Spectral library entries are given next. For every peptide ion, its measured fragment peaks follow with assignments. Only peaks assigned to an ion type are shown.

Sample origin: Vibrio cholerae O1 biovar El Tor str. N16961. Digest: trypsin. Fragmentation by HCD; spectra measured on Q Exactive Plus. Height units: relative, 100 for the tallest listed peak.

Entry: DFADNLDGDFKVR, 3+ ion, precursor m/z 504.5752
120.080 [68] imm. F
175.118 [28] y1
187.070 [8] AD internal
230.076 [12] DN internal
235.106 [100] a2
263.102 [15] b2
274.187 [4] y2
301.111 [16] ADN internal
402.283 [4] y3
475.255 [4] y8++
549.352 [14] y4
664.375 [7] y5
721.395 [27] y6
818.410 [8] y7-H2O
836.421 [51] y7
949.496 [11] y8
ID confidence: almost certain, 99%

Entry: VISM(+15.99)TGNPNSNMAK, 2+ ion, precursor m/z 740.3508
129.102 [10] y1-H2O
130.086 [6] y1-NH3
147.112 [11] y1
185.164 [57] a2
213.159 [23] b2
218.149 [11] y2
235.073 [23] SM(+15.99) internal
282.180 [6] b3-H2O
300.190 [7] b3
318.109 [6] SM(+15.99)T-H2O internal
336.121 [10] SM(+15.99)T internal
349.189 [7] y3
429.212 [5] b4-H2O
447.225 [5] b4
463.236 [7] y4
550.264 [11] y5
615.254 [5] PNSNMA internal
625.265 [6] y12-H2O++
664.311 [6] y6
744.330 [8] y7-NH3
761.357 [100] y7
875.400 [17] y8
932.420 [39] y9
1015.462 [5] y10-H2O
1016.445 [5] y10-NH3
1033.469 [48] y10
1180.503 [6] y11
1203.538 [24] y12-CH4SO
1249.531 [5] y12-H2O
1267.535 [30] y12
ID confidence: almost certain, 99%

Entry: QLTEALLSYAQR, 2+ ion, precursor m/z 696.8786
101.071 [54] a1
136.075 [74] imm. Y
157.133 [39] AL-CO internal
175.118 [58] y1
185.128 [33] AL internal
197.127 [34] LT-H2O internal
201.122 [29] LS internal
214.154 [50] a2
215.138 [26] LT internal
242.148 [25] b2
326.168 [26] b3-NH3
526.250 [28] b5-NH3
624.306 [74] y5
687.870 [34] precursor-H2O++
737.388 [92] y6
850.476 [73] y7
921.511 [54] y8
1050.555 [37] y9
1151.603 [100] y10
ID confidence: almost certain, 99%

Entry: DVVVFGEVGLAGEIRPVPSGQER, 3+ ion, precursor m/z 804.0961
120.080 [9] imm. F
171.148 [10] VV-CO internal
175.117 [11] y1
187.106 [38] a2
199.143 [9] VV internal
215.101 [78] b2
219.148 [4] VF-CO internal
247.143 [4] VF internal
314.169 [100] b3
334.138 [5] FGE internal
385.243 [3] a4
413.237 [32] b4
569.817 [8] y10++
662.853 [9] y12++
673.318 [6] y6
698.368 [11] y13++
746.369 [5] b7
754.910 [7] y14++
783.418 [38] y15++
832.953 [25] y16++
869.439 [11] y8
897.470 [13] y17++
925.984 [78] y18++
990.509 [2] y19-H2O++
991.004 [3] y19-NH3++
999.519 [91] y19++
1049.054 [37] y20++
1098.591 [7] y21++
1307.653 [4] y12-NH3
ID confidence: almost certain, 99%